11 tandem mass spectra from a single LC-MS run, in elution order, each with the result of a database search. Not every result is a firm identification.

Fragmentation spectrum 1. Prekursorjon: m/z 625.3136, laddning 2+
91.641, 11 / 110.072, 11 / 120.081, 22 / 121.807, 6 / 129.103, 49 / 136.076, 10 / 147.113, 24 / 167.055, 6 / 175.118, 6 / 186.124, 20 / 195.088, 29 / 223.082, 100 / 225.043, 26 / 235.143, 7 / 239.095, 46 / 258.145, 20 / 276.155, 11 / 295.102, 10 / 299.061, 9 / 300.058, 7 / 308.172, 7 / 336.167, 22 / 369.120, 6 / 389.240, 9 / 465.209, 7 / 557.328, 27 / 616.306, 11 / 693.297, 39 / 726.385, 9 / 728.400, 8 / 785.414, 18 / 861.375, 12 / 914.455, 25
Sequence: (fo)-GHLENNPALEK
Posterior probability: 90%
Mods: formylation on the N-terminus
Explained intensity: 65%
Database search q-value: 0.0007
Source protein: Large ribosomal subunit protein uL10 (Rplp0, P14869)
Protein's organism: Mus musculus
Order taken from the database: G1-H2, P7-A8
Explained peaks: 110.07 imm. H, 129.10 y1-H2O, 147.11 y1, 195.09 a2, 223.08 b2, 258.15 y2-H2O, 276.16 y2, 308.17 a3, 336.17 b3, 389.24 y3, 465.21 b4, 557.33 y5, 616.31 precursor-H2O^2+, 693.30 b6, 785.41 y7, 914.46 y8

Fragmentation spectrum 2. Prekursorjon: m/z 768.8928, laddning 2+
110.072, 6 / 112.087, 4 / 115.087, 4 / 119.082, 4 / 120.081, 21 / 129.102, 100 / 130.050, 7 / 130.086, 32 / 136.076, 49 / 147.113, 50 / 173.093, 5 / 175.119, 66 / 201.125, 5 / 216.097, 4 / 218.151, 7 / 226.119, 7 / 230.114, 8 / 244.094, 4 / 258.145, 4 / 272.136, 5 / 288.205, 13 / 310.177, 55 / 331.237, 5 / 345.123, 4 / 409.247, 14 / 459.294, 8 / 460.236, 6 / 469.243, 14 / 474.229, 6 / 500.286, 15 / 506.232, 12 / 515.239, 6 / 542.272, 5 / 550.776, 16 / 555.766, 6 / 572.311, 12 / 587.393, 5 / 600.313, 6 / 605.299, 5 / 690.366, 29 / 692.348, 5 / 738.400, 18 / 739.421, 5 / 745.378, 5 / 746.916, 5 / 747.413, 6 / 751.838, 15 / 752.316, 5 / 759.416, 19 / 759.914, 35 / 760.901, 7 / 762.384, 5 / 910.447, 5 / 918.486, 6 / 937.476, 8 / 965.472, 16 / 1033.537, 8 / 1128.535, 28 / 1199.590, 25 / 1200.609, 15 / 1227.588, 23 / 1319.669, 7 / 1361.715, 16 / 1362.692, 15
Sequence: (fo)-SRKESYSVYVYK
Posterior probability: 25%
Other candidates: SRK(fo)ESYSVYVYK [10%]
The fragments leave the site open.
Explained peaks (first sequence): 112.09 imm. R-NH3, 129.10 y1-H2O, 130.09 y1-NH3, 136.08 imm. Y, 147.11 y1, 272.14 b2, 310.18 y2, 409.25 y3, 474.23 b8-H2O^2+, 555.77 b9-H2O^2+, 572.31 y4, 605.30 b10-H2O^2+, 937.48 a8, 965.47 b8, 1128.54 b9

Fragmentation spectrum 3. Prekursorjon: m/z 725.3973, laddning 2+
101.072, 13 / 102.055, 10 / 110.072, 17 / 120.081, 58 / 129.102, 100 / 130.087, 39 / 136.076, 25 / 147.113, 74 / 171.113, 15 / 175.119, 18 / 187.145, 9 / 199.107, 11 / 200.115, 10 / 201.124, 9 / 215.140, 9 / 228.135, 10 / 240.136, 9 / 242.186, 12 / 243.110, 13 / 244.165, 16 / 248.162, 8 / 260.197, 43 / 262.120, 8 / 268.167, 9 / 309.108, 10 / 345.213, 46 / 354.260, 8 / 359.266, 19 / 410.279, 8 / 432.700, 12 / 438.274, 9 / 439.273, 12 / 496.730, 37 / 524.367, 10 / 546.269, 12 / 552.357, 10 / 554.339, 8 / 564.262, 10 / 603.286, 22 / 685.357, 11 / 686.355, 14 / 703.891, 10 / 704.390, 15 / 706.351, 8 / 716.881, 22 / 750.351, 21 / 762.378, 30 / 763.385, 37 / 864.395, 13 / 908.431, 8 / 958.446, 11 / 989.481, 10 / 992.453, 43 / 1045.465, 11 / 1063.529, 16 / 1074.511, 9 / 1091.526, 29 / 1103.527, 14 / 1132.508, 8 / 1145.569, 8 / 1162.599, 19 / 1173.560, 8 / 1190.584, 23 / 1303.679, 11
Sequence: (carb)-RTNSTFNQVVLK
Posterior probability: 65%
Explained peaks: 101.07 imm. Q, 120.08 imm. F, 129.10 y1-H2O, 130.09 y1-NH3, 147.11 y1, 200.12 b1, 228.14 internal QV, 242.19 y2-H2O, 243.11 internal NQ, 260.20 y2, 262.12 internal FN, 359.27 y3, 432.70 b7^2+, 496.73 b8^2+, 546.27 b9^2+, 603.29 b5, 716.88 precursor-NH3^2+, 750.35 b6, 864.40 b7, 992.45 b8, 1063.53 a9, 1074.51 b9-NH3, 1091.53 b9, 1162.60 a10, 1173.56 b10-NH3, 1190.58 b10, 1303.68 b11

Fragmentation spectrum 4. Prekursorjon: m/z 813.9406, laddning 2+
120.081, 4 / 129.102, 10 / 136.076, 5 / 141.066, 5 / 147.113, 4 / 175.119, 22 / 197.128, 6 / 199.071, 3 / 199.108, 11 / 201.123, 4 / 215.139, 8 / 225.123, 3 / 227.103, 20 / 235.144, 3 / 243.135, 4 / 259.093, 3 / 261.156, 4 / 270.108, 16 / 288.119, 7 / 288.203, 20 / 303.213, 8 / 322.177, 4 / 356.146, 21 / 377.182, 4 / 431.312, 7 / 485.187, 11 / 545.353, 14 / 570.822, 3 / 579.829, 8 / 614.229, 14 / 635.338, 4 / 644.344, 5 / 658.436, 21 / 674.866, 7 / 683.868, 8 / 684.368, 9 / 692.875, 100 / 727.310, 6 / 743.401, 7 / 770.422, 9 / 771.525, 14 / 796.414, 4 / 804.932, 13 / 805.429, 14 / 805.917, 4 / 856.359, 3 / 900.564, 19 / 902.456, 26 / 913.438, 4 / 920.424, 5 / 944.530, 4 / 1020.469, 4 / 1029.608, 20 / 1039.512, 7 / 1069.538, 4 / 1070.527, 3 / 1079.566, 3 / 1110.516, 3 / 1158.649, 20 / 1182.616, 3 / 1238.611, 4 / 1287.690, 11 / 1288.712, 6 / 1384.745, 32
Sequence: (fo)-LTPEEEEILNKKR
Posterior probability: 85%
Mods: formylation on the N-terminus
Explained intensity: 71%
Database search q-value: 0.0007
Source protein: Small ribosomal subunit protein eS8 (Rps8, P62242)
Protein's organism: Mus musculus
Order taken from the database: none
Explained peaks: 175.12 y1, 199.11 internal TP, 215.14 a2, 225.12 b2-H2O, 227.10 internal PE, 243.14 b2, 259.09 internal EE, 303.21 y2, 322.18 b3-H2O, 356.15 internal PEE, 431.31 y3, 485.19 internal PEEE, 545.35 y4, 570.82 y9-H2O^2+, 579.83 y9^2+, 614.23 internal PEEEE, 635.34 y10-H2O^2+, 644.34 y10^2+, 658.44 y5, 683.87 y11-H2O^2+, 684.37 y11-NH3^2+, 692.88 y11^2+, 727.31 b6, 743.40 y12^2+, 771.53 y6, 804.93 precursor-H2O^2+, 805.43 precursor-NH3^2+, 856.36 b7, 900.56 y7, 1029.61 y8, 1158.65 y9, 1287.69 y10, 1384.75 y11

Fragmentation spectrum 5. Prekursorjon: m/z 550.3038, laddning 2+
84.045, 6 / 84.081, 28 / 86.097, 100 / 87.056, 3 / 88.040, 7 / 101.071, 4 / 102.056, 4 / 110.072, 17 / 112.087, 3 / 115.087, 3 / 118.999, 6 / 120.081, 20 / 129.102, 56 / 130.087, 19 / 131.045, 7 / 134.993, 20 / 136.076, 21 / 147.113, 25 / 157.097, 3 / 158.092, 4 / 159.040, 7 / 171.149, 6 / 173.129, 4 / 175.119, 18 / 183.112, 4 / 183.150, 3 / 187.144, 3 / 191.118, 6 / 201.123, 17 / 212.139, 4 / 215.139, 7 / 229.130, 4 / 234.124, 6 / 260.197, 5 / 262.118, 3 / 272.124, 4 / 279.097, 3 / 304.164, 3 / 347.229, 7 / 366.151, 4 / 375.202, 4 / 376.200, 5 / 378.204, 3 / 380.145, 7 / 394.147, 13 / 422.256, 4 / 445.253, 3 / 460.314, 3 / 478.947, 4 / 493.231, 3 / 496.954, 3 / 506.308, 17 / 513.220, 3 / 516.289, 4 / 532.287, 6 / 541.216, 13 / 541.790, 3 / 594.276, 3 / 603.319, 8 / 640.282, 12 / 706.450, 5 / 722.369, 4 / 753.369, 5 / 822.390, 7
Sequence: (fo)-NGGHFVISIK
Posterior probability: 85%
Mods: formylation on the N-terminus
Explained intensity: 62%
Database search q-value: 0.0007
Source protein: rRNA 2'-O-methyltransferase fibrillarin (Fbl, P35550)
Protein's organism: Mus musculus
Order taken from the database: N1-G3
Explained peaks: 84.08 imm. K-NH3, 86.10 imm. L/I, 87.06 imm. N, 110.07 imm. H, 120.08 imm. F, 129.10 y1-H2O, 130.09 y1-NH3, 147.11 y1, 173.13 internal IS-CO, 183.11 internal IS-H2O, 201.12 internal IS, 260.20 y2, 347.23 y3, 366.15 a4, 394.15 b4, 422.26 y7^2+, 460.31 y4, 513.22 a5, 541.22 b5, 541.79 precursor-NH3^2+, 640.28 b6, 706.45 y6, 753.37 b7, 822.39 b8-H2O

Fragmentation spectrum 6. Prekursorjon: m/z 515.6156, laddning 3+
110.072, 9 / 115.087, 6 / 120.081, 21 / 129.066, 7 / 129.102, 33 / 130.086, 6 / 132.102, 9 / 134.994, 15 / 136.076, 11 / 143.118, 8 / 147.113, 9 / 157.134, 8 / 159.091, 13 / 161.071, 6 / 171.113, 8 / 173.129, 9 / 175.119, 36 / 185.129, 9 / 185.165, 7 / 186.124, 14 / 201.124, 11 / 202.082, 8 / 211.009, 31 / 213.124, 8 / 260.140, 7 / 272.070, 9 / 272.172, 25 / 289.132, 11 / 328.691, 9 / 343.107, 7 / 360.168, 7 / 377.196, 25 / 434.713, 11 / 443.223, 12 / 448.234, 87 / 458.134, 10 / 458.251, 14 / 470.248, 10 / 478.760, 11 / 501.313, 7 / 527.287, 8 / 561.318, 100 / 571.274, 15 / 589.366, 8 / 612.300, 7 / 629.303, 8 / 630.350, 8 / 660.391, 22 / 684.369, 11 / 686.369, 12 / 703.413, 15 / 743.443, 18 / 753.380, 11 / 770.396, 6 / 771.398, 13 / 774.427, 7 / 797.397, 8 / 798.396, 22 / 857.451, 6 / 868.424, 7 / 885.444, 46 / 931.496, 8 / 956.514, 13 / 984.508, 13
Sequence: K(fo)REELSNVLAAMR
Posterior probability: 70%
Other candidates: (fo)-KREELSNVLAAMR [5%]
The fragments leave the site open.
Explained peaks (first sequence): 129.10 a1, 157.13 internal LA-CO, 173.13 internal LS-CO, 175.12 y1, 185.13 internal LA, 201.12 internal LS, 202.08 internal SN, 289.13 y2-NH3, 360.17 y3-NH3, 377.20 y3, 434.71 b7-NH3^2+, 443.22 b7^2+, 448.23 y4, 561.32 y5, 660.39 y6, 684.37 b5, 753.38 b6-H2O, 771.40 b6, 774.43 y7, 857.45 a7, 868.42 b7-NH3, 885.44 b7, 956.51 a8, 984.51 b8

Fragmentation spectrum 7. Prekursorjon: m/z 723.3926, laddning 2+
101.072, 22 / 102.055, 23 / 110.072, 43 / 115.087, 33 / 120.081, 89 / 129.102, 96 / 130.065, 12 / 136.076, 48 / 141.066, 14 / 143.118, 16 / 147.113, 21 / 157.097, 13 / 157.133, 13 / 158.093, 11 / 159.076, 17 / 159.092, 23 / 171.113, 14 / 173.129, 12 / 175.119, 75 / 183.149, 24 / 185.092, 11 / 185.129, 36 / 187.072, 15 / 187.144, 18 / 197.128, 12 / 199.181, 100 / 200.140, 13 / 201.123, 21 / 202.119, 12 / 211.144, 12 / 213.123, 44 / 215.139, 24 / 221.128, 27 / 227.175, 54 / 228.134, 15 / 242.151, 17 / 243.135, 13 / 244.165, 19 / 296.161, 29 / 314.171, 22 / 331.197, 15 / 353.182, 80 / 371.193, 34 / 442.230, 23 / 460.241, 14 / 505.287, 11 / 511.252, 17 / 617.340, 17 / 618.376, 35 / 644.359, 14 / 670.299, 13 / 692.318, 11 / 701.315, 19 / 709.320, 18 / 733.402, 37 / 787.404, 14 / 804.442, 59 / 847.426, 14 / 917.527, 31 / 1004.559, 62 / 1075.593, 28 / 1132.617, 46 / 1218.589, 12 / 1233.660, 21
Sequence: (fo)-AITGASLADIMAKR
Posterior probability: 85%
Mods: formylation on the N-terminus
Explained intensity: 49%
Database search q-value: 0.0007
Source protein: Large ribosomal subunit protein eL24 (Rpl24, Q8BP67)
Protein's organism: Mus musculus
Order taken from the database: A1-I2, M11-K13
Explained peaks: 141.07 internal TG-H2O, 158.09 y1-NH3, 159.08 internal TG, 173.13 internal SL-CO, 175.12 y1, 185.13 a2, 187.07 internal AD, 187.14 internal IT-CO, 197.13 internal IT-H2O, 200.14 internal AK, 201.12 internal SL, 213.12 b2, 215.14 internal IT, 296.16 b3-H2O, 314.17 b3, 353.18 b4-H2O, 371.19 b4, 442.23 b5, 505.29 y4, 511.25 b6-H2O, 617.34 y12^2+, 618.38 y5, 733.40 y6, 804.44 y7, 917.53 y8, 1004.56 y9, 1075.59 y10, 1132.62 y11, 1233.66 y12

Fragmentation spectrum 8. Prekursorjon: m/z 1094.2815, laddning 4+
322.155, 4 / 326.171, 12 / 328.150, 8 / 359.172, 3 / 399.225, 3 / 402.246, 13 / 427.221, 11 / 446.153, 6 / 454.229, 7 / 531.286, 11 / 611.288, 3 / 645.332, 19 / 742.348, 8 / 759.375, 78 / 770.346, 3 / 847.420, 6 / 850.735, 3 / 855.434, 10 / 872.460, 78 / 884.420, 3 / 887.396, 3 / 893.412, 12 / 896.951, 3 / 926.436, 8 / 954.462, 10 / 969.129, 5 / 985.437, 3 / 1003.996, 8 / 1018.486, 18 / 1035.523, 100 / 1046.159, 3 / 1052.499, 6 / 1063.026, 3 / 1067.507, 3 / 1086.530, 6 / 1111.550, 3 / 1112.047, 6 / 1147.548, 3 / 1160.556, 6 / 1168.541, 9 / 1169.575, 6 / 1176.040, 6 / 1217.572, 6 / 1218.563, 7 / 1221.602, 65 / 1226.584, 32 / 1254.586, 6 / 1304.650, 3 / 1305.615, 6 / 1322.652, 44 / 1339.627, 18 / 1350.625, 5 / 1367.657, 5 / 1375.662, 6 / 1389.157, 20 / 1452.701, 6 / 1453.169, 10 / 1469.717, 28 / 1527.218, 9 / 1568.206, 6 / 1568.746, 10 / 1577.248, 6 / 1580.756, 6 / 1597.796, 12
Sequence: DTLMISRTPEVTC(triox)VVVDVSQDDPEVQFTWYINNEQVR
Posterior probability: 30%
Explained peaks: 326.17 internal PEV, 328.15 internal TPE, 402.25 y3, 427.22 internal TPEV, 446.15 internal SQDD, 454.23 internal PEVQ, 531.29 y4, 645.33 y5, 742.35 y6-NH3, 759.38 y6, 847.42 b15^2+, 855.43 y7-NH3, 872.46 y7, 896.95 b16^2+, 954.46 b17^2+, 1004.00 b18^2+, 1018.49 y8-NH3, 1035.52 y8, 1111.55 b20^2+, 1112.05 b20^2+ 13C, 1160.56 b21-NH3^2+, 1176.04 y19-NH3^2+, 1217.57 b22-H2O^2+, 1221.60 y9, 1226.58 b22^2+, 1304.65 y10-H2O, 1305.62 y10-NH3, 1322.65 y10, 1339.63 b24^2+, 1389.16 b25^2+, 1452.70 y11-NH3, 1453.17 b26^2+, 1469.72 y11, 1568.21 b28-H2O^2+, 1568.75 b28-NH3^2+, 1577.25 b28^2+, 1580.76 y12-NH3, 1597.80 y12

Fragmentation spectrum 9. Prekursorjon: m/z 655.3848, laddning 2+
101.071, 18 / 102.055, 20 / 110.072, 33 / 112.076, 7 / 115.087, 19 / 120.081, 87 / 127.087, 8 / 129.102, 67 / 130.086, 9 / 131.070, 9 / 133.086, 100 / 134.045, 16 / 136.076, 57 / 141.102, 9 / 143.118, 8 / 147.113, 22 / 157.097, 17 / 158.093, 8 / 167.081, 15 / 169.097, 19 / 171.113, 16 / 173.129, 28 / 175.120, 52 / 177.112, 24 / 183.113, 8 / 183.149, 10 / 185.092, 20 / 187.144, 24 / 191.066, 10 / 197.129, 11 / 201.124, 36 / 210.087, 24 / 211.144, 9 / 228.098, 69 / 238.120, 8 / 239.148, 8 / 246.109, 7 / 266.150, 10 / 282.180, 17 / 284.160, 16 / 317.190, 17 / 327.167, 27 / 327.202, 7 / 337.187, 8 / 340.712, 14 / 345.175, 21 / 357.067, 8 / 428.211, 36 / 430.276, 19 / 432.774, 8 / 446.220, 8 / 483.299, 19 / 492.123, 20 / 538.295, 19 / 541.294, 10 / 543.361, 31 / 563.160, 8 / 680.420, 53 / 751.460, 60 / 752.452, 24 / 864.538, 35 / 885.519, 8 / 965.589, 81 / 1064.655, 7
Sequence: (carb)-TTVTLAHLLAAR
Posterior probability: 90%
Mods: carbamylation on the N-terminus
Explained intensity: 46%
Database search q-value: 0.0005
Source protein: Protein FAM98B (Fam98b, Q80VD1)
Protein's organism: Mus musculus
Order taken from the database: T1-T2
Explained peaks: 110.07 imm. H, 158.09 y1-NH3, 173.13 internal TV-CO, 175.12 y1, 183.11 internal TV-H2O, 201.12 internal TV, 228.10 b2-H2O, 246.11 b2, 317.19 y3, 327.17 b3-H2O, 340.71 y6^2+, 345.18 b3, 428.21 b4-H2O, 430.28 y4, 432.77 y8^2+, 446.22 b4, 483.30 y9^2+, 541.29 b5-H2O, 543.36 y5, 680.42 y6, 751.46 y7, 864.54 y8, 965.59 y9, 1064.66 y10

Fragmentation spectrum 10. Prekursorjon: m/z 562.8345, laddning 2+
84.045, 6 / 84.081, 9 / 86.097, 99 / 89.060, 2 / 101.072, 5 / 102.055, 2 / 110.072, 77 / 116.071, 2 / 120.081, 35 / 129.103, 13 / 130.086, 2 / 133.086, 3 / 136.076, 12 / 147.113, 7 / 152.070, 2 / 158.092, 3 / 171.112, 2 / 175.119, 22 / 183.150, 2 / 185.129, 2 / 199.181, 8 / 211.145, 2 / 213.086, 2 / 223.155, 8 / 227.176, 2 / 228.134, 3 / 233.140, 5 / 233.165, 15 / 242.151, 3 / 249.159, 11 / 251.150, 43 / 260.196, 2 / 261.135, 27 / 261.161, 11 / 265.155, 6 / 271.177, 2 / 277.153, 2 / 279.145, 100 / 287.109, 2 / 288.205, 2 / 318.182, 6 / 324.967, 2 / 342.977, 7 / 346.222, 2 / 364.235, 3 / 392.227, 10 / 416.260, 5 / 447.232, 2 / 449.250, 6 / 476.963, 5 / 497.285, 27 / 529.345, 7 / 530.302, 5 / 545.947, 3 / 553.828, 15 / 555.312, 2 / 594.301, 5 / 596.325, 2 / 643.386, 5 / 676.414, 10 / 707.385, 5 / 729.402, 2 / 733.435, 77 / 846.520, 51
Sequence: (fo)-LHLGFIQIR
Posterior probability: 85%
Mods: formylation on the N-terminus
Explained intensity: 78%
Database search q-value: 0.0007
Source protein: Putative RNA-binding protein Luc7-like 1 (Luc7l, Q9CYI4)
Protein's organism: Mus musculus
Order taken from the database: L1-H2
Explained peaks: 84.05 imm. Q-NH3, 86.10 imm. L/I, 101.07 imm. Q, 110.07 imm. H, 120.08 imm. F, 158.09 y1-NH3, 171.11 internal LG, 175.12 y1, 233.17 internal FI-CO, 242.15 internal IQ, 251.15 a2, 261.14 b2-H2O, 261.16 internal FI, 271.18 y2-NH3, 279.15 b2, 288.21 y2, 318.18 internal LGF, 364.24 a3, 392.23 b3, 416.26 y3, 449.25 b4, 529.35 y4, 553.83 precursor-H2O^2+, 596.33 b5, 676.41 y5, 733.44 y6, 846.52 y7

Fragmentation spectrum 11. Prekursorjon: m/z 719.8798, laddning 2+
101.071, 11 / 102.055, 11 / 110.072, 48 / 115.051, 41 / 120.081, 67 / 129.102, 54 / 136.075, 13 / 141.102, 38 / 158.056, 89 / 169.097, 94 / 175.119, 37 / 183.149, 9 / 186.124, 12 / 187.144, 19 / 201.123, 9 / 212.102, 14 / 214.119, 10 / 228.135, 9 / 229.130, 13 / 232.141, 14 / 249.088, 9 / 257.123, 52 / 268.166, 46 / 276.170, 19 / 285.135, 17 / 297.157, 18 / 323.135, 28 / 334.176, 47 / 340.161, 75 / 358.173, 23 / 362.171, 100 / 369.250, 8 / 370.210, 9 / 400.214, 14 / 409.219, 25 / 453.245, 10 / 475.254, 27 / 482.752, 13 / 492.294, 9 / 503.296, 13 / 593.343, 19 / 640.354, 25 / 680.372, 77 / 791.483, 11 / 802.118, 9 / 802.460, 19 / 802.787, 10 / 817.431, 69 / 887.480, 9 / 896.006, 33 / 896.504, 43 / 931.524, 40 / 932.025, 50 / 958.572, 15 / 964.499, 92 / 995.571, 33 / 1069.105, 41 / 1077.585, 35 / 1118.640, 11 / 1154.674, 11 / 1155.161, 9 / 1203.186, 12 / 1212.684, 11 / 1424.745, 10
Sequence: (fo)-YGLIFHSTFIGR
Posterior probability: 90%
Mods: formylation on the N-terminus
Explained intensity: 38%
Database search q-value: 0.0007
Source protein: Nucleolar protein 56 (Nop56, Q9D6Z1)
Protein's organism: Mus musculus
Order taken from the database: Y1-G2, F9-I10
Explained peaks: 110.07 imm. H, 120.08 imm. F, 136.08 imm. Y, 175.12 y1, 232.14 y2, 249.09 b2, 334.18 a3, 362.17 b3, 400.21 y7-H2O^2+, 409.22 y7^2+, 475.25 b4, 482.75 y8^2+, 492.29 y4, 593.34 y5, 680.37 y6, 817.43 y7, 964.50 y8, 1077.59 y9

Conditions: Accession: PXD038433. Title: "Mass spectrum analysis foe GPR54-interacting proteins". Origin (species): Mus musculus. The study asks how the GPCR Gpr54, activated by kisspeptin-10 (Kp-10), controls Src kinase activity in osteoclasts. Gpr54 was immunoprecipitated from RAW264.7 macrophage lysates with or without 20 minutes of Kp-10 treatment, and co-precipitated proteins, especially phosphatases, were identified by label-free mass spectrometry. Sample conditions: strain: RAW264.7; material: macrophage cell line whole-cell lysate; time: 20 minutes; extract: anti-Gpr54 immunoprecipitation, on-bead tryptic digest. enzyme=trypsin. MS2 spectra: HCD, acquired on Q Exactive.